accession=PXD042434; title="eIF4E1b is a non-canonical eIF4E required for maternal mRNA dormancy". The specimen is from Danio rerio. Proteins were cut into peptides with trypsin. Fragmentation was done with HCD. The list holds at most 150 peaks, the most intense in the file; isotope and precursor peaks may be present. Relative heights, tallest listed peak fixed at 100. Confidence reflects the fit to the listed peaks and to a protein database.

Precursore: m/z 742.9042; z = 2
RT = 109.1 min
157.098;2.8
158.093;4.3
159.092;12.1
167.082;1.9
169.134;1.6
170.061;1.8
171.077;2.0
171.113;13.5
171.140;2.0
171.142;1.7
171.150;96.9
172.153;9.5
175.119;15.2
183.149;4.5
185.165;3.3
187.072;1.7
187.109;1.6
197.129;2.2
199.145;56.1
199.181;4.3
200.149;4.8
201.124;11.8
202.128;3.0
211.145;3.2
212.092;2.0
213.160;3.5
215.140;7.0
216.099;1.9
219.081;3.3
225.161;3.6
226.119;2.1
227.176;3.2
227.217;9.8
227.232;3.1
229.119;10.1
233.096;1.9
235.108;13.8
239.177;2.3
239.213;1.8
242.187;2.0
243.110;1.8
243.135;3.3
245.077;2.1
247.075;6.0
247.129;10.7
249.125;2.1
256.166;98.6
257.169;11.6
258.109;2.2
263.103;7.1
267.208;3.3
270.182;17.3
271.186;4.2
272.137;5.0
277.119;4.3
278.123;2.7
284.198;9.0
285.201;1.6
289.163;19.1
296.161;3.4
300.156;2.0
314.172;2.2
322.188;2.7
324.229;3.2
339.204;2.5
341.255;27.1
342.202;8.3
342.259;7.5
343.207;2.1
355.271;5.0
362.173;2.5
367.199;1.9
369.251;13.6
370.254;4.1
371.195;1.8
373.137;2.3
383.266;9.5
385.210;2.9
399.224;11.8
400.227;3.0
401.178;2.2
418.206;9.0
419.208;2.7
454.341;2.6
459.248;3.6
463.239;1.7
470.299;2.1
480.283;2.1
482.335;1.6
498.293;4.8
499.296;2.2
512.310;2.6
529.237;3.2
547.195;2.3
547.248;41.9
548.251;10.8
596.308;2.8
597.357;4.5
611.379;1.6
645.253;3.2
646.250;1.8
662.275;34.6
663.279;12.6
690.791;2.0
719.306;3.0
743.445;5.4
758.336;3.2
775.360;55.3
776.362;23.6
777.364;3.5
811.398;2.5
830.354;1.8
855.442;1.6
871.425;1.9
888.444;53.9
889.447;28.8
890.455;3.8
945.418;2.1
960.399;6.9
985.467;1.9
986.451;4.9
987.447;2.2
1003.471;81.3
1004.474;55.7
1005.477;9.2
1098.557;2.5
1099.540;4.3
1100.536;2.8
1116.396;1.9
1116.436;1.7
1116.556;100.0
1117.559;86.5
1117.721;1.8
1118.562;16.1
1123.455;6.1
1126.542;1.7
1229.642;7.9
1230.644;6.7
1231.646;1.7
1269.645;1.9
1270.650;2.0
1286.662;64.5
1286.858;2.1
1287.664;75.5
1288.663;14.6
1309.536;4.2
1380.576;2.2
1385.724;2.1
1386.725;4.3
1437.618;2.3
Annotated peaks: int. VG 157.098 | y1-NH3+ 158.093 | int. GI 171.113 | a2+ 171.150 | a2+ isotope 172.153 | y1+ 175.119 | b2+ 199.145 | int. IL-CO 199.181 | b2+ isotope 200.149 | int. LD-CO 201.124 | int. LD-CO isotope 202.128 | int. IL 227.176 | int. LD 229.119 | int. DE 245.077 | b3+ 256.166 | b3+ isotope 257.169 | int. VGI 270.182 | int. VGI isotope 271.186 | y2-NH3+ 272.137 | int. GIL 284.198 | int. GIL isotope 285.201 | y2+ 289.163 | a4+ 341.255 | int. ILD 342.202 | a4+ isotope 342.259 | int. ILD isotope 343.207 | b4+ 369.251 | b4+ isotope 370.254 | int. EEN 373.137 | int. VGIL 383.266 | int. GILD 399.224 | int. GILD isotope 400.227 | y3-NH3+ 401.178 | y3+ 418.206 | y3+ isotope 419.208 | a5+ 454.341 | b5+ 482.335 | y4-H2O+ 529.237 | y4+ 547.248 | y4+ isotope 548.251 | b6+ 597.357 | y5-NH3+ 645.253 | y5-NH3+ isotope 646.250 | y5+ 662.275 | y5+ isotope 663.279 | y6-NH3+ 758.336 | y6+ 775.360 | y6+ isotope 776.362 | y6+ 2nd isotope 777.364 | y7-NH3+ 871.425 | y7+ 888.444 | y7+ isotope 889.447 | y7+ 2nd isotope 890.455 | y8-H2O+ 985.467 | y8-NH3+ 986.451 | y8-NH3+ isotope 987.447 | y8+ 1003.471 | y8+ isotope 1004.474 | y8+ 2nd isotope 1005.477 | y9+ 1116.556 | y9+ isotope 1117.559 | y9+ 2nd isotope 1118.562 | y10+ 1229.642 | y10+ isotope 1230.644 | y10+ 2nd isotope 1231.646 | y11-NH3+ 1269.645 | y11-NH3+ isotope 1270.650 | y11+ 1286.662 | y11+ isotope 1287.664 | y11+ 2nd isotope 1288.663 | y12+ 1385.724
Hits:
  VVGILDILDEENR | 0.99
Monoisotopic mass: 1483.7882 Da
Precursor error: +3.8 ppm
Share of listed intensity explained: 84%
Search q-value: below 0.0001
From protein: Unconventional myosin-VI (myo6a, A0A8M9PH95)
Observed mass: 1483.794 Da